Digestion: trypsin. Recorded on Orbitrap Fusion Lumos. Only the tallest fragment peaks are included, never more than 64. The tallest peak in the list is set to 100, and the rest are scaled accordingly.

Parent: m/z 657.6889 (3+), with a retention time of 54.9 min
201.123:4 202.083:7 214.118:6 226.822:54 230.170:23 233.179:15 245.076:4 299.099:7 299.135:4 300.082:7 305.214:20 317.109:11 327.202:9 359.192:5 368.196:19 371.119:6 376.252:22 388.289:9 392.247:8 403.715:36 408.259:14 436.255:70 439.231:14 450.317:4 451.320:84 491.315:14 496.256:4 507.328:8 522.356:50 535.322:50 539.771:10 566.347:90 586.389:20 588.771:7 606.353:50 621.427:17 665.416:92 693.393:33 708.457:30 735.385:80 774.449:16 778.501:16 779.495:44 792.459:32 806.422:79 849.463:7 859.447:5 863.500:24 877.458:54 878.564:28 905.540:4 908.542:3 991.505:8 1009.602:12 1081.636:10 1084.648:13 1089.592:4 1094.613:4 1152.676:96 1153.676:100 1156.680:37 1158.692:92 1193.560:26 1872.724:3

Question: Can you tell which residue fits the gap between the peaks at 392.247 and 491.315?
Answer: Spacing 99.068 -> valine (V), residue mass 99.068.

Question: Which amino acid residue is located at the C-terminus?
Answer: K, that is, lysine.

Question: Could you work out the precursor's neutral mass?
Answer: Applying (m/z − 1.00728) × 3 yields 1970.045 Da.

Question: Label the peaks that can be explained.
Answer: 451.320 = y1 +K[TMTpro], 566.347 = y2 +D, 665.416 = y3 +V, 778.501 = y4 +I, 392.247 = b1 +[TMTpro]-S, 491.315 = b2 +V, 735.385 = b4 +DE, 806.422 = b5 +A, 877.458 = b6 +A, 991.505 = b7 +N, 1193.560 = b9 +SD, 859.447 = b6-H2O, 849.463 = a6, 299.099 = internal NSD-H2O, 317.109 = internal NSD, 305.214 = tag ion

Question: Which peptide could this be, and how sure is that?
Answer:
1) [TMTpro]-SVDEAANSDIVDK[TMTpro] [almost certain, 99%]
Another precursor seems to contribute: [TMTpro]-MVASVAK[TMTpro], charge 2, m/z 657.41; its peaks: 522.356 = y2, 535.322 = b2, 621.427 = y3, 693.393 = b4, 708.457 = y4, 779.495 = y5, 792.459 = b5, 863.500 = b6, 878.564 = y6